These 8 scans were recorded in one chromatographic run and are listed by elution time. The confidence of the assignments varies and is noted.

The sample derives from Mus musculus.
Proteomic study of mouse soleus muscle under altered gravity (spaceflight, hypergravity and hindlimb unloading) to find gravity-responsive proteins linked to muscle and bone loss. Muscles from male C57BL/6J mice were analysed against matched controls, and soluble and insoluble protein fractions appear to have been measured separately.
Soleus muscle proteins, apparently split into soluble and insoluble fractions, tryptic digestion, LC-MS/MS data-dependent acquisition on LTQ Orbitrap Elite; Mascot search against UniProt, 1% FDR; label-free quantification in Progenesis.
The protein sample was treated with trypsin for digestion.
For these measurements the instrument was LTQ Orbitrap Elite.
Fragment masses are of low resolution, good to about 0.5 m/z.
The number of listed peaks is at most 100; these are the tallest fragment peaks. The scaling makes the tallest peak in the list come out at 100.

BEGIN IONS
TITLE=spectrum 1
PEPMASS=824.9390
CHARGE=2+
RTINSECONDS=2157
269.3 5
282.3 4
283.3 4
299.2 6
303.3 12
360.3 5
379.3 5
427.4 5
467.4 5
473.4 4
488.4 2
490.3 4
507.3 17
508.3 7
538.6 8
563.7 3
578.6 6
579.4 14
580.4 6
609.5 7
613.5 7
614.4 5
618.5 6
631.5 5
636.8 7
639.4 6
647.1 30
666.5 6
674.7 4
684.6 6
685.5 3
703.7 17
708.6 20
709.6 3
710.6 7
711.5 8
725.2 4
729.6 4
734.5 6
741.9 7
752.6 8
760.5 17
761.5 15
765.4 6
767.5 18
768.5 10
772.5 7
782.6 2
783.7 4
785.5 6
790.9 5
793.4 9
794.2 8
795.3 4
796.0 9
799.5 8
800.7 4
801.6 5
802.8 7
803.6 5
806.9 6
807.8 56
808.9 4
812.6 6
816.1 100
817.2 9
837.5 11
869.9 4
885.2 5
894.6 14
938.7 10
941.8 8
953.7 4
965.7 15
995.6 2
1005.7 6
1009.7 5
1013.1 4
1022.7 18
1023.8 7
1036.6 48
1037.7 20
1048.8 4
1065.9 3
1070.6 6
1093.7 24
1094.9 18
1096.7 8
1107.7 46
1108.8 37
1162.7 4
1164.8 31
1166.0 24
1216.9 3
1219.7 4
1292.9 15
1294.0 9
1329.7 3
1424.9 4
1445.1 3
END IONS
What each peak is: 303.3 [y2+ +KR] | 579.4 [y4+ +YI] | 708.6 [y5+ +E] | 837.5 [y6+ +E] | 965.7 [y7+ +Q] | 1036.6 [y8+ +A] | 1107.7 [y9+ +A] | 1292.9 [y10+ +K[Carbamidomethyl]] | 647.1 [y10++] | 703.7 [y11++ +L] | 760.5 [y12++ +N] | 613.5 [b5+] | 684.6 [b6+ +A] | 812.6 [b7+ +Q] | 1070.6 [b9+ +EE] | 666.5 [b6-H2O+] | 1329.7 [b11-NH3+] | 816.1 [precursor-H2O++] | 580.4 [y4+ isotope] | 685.5 [b6+ isotope] | 709.6 [y5+ isotope] | 1037.7 [y8+ isotope] | 1108.8 [y9+ isotope] | 1294.0 [y10+ isotope]
Candidate: ENLK[Carbamidomethyl]AAQEEYIKR
Confidence: medium
Alternatives: -

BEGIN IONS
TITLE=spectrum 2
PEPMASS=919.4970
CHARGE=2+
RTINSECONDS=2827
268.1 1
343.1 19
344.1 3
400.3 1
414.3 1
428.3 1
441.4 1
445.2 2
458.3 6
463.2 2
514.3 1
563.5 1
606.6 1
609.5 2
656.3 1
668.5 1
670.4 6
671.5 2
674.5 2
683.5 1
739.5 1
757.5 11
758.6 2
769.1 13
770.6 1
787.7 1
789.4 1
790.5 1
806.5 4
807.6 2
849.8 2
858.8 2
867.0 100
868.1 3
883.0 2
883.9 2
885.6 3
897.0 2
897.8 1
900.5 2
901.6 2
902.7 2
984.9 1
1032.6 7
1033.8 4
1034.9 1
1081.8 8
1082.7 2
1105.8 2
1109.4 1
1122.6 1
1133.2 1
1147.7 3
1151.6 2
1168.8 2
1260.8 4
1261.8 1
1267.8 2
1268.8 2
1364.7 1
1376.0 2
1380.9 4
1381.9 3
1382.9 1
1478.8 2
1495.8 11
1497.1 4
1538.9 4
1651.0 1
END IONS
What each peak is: 1081.8 [y9+] | 1380.9 [y12+ +IGE] | 458.3 [b4+] | 757.5 [b7+ +IGE] | 1268.8 [b11+] | 758.6 [b7+ isotope] | 1381.9 [y12+ isotope]
Candidate: IMNVIGEPIDE[Carbamidomethyl]RGPIK
Confidence: very low
Alternatives: IMNVIGEPID[Carbamidomethyl]ERGPIK [very low]
Localization is not certain.

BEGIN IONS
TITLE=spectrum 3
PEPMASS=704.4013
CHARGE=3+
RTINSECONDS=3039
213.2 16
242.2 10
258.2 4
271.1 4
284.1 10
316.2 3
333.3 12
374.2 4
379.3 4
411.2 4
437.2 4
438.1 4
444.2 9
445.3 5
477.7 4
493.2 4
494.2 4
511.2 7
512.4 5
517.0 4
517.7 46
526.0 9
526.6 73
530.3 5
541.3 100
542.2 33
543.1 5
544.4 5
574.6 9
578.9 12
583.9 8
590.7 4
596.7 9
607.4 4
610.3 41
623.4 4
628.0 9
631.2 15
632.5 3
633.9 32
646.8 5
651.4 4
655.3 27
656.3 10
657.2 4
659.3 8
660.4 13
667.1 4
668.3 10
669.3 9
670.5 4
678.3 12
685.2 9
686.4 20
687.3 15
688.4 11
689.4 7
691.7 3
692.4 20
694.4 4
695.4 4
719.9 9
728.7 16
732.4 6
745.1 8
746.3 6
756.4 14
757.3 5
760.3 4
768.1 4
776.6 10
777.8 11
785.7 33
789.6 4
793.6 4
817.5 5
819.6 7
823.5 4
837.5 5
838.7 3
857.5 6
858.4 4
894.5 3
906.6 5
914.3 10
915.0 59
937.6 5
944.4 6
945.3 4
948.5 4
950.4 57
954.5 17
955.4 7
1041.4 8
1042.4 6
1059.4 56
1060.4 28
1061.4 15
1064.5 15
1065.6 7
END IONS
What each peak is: 374.2 [y3+ +AKR] | 574.6 [y5+ +SI] | 631.2 [y6+ +G] | 732.4 [y7+ +T] | 819.6 [y8+ +S] | 948.5 [y9+ +E] | 745.1 [y15++] | 837.5 [y16++ +K[Carbamidomethyl]] | 915.0 [y18++ +PG] | 610.3 [y18+++] | 950.4 [y19++ +A] | 633.9 [y19+++] | 213.2 [b2+ +IV] | 284.1 [b3+ +A] | 623.4 [b6+ +PGK[Carbamidomethyl]] | 793.6 [b8+ +GI] | 906.6 [b9+ +L]
Candidate: IVAPGK[Carbamidomethyl]GILAADESTGSIAKR
Confidence: very low
Alternatives: IVAPGKGILAAD[Carbamidomethyl]ESTGSIAKR [very low]
Localization is not certain.

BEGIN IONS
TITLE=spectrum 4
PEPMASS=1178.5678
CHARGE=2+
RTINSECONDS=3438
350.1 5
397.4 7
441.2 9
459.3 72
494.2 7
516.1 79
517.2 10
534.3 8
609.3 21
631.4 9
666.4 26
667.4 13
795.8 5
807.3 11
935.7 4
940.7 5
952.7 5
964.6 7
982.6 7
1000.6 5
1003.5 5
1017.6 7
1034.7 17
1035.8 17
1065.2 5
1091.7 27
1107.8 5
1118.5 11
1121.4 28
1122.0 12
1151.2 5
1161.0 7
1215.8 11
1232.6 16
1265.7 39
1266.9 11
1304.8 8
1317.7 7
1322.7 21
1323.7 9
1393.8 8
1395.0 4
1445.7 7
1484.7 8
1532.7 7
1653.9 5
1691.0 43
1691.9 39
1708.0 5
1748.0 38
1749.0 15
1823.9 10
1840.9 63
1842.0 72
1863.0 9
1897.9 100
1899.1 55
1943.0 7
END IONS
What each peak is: -
Candidate: unidentified

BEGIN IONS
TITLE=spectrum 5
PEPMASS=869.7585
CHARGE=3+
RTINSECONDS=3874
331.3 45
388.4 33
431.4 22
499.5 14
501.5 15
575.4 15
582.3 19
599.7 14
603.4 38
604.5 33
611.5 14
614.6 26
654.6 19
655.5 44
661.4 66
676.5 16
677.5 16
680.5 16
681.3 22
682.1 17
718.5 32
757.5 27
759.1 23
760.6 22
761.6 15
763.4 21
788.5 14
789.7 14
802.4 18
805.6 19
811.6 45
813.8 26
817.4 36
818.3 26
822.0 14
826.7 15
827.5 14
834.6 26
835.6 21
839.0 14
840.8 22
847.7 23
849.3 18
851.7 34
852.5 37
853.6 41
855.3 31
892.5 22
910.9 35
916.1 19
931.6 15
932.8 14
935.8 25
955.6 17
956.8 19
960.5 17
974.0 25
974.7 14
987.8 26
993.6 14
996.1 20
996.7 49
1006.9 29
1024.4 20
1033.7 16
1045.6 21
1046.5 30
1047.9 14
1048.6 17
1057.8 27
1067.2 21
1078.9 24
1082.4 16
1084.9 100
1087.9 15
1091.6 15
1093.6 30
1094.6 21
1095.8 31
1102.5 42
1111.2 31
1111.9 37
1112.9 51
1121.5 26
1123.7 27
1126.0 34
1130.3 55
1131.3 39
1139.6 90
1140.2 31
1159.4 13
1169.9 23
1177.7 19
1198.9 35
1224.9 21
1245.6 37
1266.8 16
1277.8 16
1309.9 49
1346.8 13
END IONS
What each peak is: 331.3 [y3+ +PSK] | 661.4 [y6+ +GC[Carbamidomethyl]I] | 760.6 [y7+ +V] | 987.8 [y9+ +LN] | 853.6 [y16++] | 910.9 [y17++ +N] | 1095.8 [y20++ +IEK] | 817.4 [y22+++ +VC[Carbamidomethyl]] | 788.5 [b6+] | 1245.6 [b10+] | 680.5 [b12++ +GG] | 974.0 [b17++]
Candidate: [Carbamidomethyl]-TVC[Carbamidomethyl]IEKNETLGGTC[Carbamidomethyl]LNVGC[Carbamidomethyl]IPSK
Confidence: very low
Alternatives: TVC[Carbamidomethyl]IEK[Carbamidomethyl]NETLGGTC[Carbamidomethyl]LNVGC[Carbamidomethyl]IPSK [very low]; TVC[Carbamidomethyl]IE[Carbamidomethyl]KNETLGGTC[Carbamidomethyl]LNVGC[Carbamidomethyl]IPSK [very low]; TVC[Carbamidomethyl]IEKNE[Carbamidomethyl]TLGGTC[Carbamidomethyl]LNVGC[Carbamidomethyl]IPSK [very low]
Localization is not certain.

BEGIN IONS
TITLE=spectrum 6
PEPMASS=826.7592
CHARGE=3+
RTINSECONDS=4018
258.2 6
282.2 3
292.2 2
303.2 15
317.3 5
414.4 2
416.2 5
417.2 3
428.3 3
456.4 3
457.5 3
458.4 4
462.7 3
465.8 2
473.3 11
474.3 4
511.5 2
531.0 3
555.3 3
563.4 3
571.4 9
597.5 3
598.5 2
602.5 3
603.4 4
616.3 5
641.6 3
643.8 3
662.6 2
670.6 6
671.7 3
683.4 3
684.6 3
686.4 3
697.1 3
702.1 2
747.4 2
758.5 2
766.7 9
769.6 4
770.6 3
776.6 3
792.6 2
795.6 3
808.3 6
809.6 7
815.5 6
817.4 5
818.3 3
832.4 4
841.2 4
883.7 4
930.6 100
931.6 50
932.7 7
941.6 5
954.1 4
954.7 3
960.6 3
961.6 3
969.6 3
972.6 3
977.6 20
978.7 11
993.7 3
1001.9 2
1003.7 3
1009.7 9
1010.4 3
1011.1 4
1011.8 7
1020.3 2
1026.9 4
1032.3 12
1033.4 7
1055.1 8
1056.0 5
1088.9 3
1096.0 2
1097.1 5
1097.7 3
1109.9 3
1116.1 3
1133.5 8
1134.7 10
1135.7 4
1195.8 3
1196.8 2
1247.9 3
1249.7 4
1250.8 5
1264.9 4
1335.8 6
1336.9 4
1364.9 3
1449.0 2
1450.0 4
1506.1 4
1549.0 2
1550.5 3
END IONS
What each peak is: 571.4 [y5+] | 930.6 [y8+ +PYV] | 954.1 [y17++] | 1003.7 [y18++ +V] | 1032.3 [y19++ +G] | 303.2 [b2+ +[Carbamidomethyl]-MN] | 416.2 [b3+ +L] | 473.3 [b4+ +G] | 1134.7 [b10+] | 1249.7 [b11+ +D] | 1011.1 [b18++] | 1097.7 [y10-H2O+] | 555.3 [b5-NH3+] | 766.7 [b14-NH3++] | 474.3 [b4+ isotope] | 931.6 [y8+ isotope] | 1135.7 [b10+ isotope]
Candidate: [Carbamidomethyl]-MNLGVGAYRDDNGKPYVLPSVR
Confidence: low
Alternatives: M[Carbamidomethyl]NLGVGAYRDDNGKPYVLPSVR [very low]
Localization is not certain.

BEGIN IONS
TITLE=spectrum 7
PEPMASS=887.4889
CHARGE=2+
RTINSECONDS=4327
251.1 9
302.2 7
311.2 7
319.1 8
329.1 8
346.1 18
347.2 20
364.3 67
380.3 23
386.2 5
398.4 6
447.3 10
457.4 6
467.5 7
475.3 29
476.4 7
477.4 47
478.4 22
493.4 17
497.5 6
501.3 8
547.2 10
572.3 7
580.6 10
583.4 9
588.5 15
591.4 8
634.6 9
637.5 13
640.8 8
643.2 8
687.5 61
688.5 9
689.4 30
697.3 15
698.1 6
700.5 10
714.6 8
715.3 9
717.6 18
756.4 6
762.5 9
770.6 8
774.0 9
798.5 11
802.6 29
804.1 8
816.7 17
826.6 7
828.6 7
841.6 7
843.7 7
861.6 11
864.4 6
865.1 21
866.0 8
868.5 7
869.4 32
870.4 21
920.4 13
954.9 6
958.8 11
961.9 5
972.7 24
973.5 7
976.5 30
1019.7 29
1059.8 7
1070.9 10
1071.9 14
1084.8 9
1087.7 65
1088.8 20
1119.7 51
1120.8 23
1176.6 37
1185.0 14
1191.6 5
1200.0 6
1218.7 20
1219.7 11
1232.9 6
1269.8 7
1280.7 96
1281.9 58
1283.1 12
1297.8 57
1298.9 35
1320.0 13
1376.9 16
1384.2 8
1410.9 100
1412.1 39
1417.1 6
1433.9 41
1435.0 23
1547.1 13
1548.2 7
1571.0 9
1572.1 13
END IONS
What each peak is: -
Candidate: no confident match

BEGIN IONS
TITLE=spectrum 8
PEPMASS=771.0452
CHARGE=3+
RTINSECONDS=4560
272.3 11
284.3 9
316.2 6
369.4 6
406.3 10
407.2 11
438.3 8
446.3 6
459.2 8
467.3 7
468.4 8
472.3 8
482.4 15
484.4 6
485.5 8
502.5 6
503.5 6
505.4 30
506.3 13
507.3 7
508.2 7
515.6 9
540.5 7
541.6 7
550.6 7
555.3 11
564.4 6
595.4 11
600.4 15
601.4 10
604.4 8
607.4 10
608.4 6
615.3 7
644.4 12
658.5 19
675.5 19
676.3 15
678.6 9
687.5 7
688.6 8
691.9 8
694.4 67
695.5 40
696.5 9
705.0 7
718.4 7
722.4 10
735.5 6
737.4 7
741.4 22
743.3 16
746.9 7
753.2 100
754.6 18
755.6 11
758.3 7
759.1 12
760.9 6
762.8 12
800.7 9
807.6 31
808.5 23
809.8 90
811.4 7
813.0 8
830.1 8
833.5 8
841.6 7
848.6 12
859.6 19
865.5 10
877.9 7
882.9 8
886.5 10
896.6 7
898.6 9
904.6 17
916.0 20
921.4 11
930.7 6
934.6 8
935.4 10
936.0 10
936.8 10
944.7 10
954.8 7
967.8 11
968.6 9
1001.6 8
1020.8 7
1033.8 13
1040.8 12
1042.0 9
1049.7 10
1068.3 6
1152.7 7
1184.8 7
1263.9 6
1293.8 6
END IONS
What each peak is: 406.3 [y3+ +C[Carbamidomethyl]AR] | 505.4 [y4+ +V] | 675.5 [y6+ +GL] | 904.6 [y9+ +GGD] | 644.4 [y13++] | 753.2 [y15++ +C[Carbamidomethyl]G] | 809.8 [y16++ +I] | 482.4 [b5+] | 595.4 [b6+ +L] | 694.4 [b7+ +V] | 807.6 [b8+ +I] | 967.8 [b9+ +C[Carbamidomethyl]] | 1033.8 [b21++] | 600.4 [y5-H2O+] | 886.5 [y9-H2O+] | 944.7 [b20-H2O++] | 506.3 [y4+ isotope] | 695.5 [b7+ isotope]
Candidate: SPPTVLVIC[Carbamidomethyl]GPGNN[Deamidated]GGDGLVC[Carbamidomethyl]AR
Confidence: very low
Alternatives: SPPTVLVIC[Carbamidomethyl]GPGN[Deamidated]NGGDGLVC[Carbamidomethyl]AR [very low]
Localization is not certain.